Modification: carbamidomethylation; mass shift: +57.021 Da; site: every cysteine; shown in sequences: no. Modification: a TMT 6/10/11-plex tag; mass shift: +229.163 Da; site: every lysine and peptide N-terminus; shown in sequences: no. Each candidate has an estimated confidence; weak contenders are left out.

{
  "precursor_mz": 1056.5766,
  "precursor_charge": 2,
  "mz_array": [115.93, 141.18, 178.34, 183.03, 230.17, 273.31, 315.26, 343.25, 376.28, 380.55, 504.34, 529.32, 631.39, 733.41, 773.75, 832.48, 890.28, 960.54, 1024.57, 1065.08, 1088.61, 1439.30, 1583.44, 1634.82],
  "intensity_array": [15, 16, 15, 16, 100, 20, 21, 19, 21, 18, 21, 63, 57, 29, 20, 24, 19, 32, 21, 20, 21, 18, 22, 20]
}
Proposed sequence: LADFGVAGQLTDTM(+15.99)AK
Estimated probability: 0.90
Could also be: none
Monoisotopic mass: 2111.1338 Da; Explained intensity: 54%; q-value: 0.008; Precursor neutral mass: 2111.139 Da
Assignments:
mz,ion
230.17,cleaved tag
315.26,a1
343.25,b1
376.28,y1
529.32,b3
733.41,b5
832.48,b6
960.54,b8
1024.57,y7
1088.61,b9

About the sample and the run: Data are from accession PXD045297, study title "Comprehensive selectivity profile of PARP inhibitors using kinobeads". The sample was prepared from Homo sapiens. Enzyme: trypsin.